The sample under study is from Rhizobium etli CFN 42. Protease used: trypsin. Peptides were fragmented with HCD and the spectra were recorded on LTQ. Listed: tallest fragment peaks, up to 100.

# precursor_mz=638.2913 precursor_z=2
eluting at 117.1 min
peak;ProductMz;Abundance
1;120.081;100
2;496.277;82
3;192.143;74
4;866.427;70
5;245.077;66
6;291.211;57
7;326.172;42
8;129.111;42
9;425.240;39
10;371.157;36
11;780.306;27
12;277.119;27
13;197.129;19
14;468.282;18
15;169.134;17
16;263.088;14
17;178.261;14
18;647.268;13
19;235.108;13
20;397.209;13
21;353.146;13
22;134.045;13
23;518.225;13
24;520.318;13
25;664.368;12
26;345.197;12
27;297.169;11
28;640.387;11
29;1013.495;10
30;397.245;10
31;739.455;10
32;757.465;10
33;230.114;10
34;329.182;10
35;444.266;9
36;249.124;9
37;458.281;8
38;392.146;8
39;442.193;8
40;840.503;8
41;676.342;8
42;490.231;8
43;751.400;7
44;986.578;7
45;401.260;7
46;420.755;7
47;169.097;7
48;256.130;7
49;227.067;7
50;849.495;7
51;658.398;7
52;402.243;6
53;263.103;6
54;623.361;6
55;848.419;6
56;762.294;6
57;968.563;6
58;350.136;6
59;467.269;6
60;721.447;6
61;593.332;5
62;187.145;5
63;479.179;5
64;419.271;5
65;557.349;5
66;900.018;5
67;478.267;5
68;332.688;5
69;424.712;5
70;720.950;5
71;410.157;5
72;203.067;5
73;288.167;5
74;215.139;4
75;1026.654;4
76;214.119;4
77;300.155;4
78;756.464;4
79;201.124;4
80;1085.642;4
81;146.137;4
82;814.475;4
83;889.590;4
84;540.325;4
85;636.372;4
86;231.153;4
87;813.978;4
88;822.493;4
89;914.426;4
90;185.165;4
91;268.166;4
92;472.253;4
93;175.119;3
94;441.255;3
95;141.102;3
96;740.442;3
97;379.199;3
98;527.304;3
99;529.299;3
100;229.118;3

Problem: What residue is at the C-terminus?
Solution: Aspartate (D)

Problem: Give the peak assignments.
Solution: 120.08 is immonium F, 134.05 is y_1, 141.10 is int. AP-CO, 169.10 is int. AP, 169.13 is a_2, 197.13 is b_2, 201.12 is int. VE-CO, 203.07 is int. SD, 229.12 is int. VE, 235.11 is int. DF-CO, 245.08 is y_2-H2O, 249.12 is int. FE-CO, 256.13 is int. PAS, 263.09 is y_2, 263.10 is int. DF, 268.17 is int. VAP, 277.12 is int. FE, 300.16 is int. EVA, 326.17 is b_3, 350.14 is int. SDF, 371.16 is int. PASD, 392.15 is y_3-H2O, 397.21 is int. EVAP, 397.25 is a_4, 410.16 is y_3, 425.24 is b_4, 468.28 is a_5, 478.27 is b_5-H2O, 479.18 is int. SDFE, 496.28 is b_5, 518.23 is int. PASDF, 593.33 is b_6, 636.37 is a_7, 647.27 is int. PASDFE, 664.37 is b_7, 751.40 is b_8, 762.29 is y_7-H2O, 780.31 is y_7, 848.42 is b_9-H2O, 866.43 is b_9, 1013.50 is b_10

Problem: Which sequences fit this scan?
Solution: PVEVAPASDFED [0.99]

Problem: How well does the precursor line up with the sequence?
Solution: The deviation from the calculated m/z of 638.2906 is +1.1 ppm.

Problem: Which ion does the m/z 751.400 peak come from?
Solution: The ion b_8 accounts for m/z 751.400: the first 8 residues (PVEVAPAS), charge 1+.

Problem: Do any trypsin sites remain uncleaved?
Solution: No site was missed.

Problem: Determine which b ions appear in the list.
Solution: b2, b3, b4, b5, b6, b7, b8, b9 and b10.